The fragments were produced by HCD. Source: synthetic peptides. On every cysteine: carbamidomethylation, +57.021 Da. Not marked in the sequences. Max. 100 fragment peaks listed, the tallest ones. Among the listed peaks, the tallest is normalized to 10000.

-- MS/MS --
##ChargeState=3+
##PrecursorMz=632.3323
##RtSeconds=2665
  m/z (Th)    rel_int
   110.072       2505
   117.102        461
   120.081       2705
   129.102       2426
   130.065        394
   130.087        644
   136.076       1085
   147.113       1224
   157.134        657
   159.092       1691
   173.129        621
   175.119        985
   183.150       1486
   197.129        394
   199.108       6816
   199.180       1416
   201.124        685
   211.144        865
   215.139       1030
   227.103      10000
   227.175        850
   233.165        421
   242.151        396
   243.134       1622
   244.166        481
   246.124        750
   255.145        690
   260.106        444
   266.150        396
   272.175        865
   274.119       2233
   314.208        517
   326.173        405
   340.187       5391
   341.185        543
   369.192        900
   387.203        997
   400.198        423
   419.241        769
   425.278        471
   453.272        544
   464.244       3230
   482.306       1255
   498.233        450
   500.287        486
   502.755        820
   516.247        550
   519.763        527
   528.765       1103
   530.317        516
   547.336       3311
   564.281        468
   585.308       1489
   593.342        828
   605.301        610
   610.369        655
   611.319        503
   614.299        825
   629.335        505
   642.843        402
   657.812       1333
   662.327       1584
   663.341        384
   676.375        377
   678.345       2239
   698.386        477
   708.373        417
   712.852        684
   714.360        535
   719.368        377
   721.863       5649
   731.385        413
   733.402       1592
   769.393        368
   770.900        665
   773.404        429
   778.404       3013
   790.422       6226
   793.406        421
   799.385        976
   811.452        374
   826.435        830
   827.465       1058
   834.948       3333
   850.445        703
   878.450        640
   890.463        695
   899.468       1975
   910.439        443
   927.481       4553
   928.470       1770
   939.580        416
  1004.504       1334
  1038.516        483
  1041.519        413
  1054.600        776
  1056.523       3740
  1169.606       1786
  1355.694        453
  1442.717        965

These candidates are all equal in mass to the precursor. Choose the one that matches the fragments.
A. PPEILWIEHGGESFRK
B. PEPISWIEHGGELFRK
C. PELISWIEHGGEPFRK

Answer: C

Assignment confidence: very high
Ion assignments:
m/z 110.072: Imm-H
m/z 120.081: Imm-F
m/z 129.102: y1-H2O
m/z 130.087: y1-NH3
m/z 147.113: y1
m/z 159.092: Imm-W
m/z 173.129: int(IS-CO)
m/z 199.108: a2
m/z 199.180: int(LI-CO)
m/z 201.124: int(IS)
m/z 215.139: int(EL-CO)
m/z 227.103: b2
m/z 227.175: int(LI)
m/z 243.134: int(EL)
m/z 246.124: int(SW-CO)
m/z 274.119: int(SW)
m/z 314.208: int(LIS)
m/z 340.187: b3
m/z 387.203: y7-NH3++
m/z 425.278: a4
m/z 453.272: b4
m/z 464.244: y8++
m/z 500.287: int(LISW)
m/z 516.247: int(SWIE)
m/z 519.763: y9-H2O++
m/z 528.765: y9++
m/z 547.336: y4
m/z 585.308: y10++
m/z 676.375: y5
m/z 678.345: y11++
m/z 708.373: b6-H2O
m/z 712.852: y12-H2O++
m/z 721.863: y12++
m/z 733.402: y6
m/z 769.393: y13-H2O++
m/z 778.404: y13++
m/z 790.422: y7
m/z 826.435: y14-NH3++
m/z 834.948: y14++
m/z 890.463: y15-H2O++
m/z 899.468: y15++
m/z 927.481: y8
m/z 1038.516: y9-H2O
m/z 1056.523: y9
m/z 1169.606: y10
m/z 1355.694: y11
m/z 1442.717: y12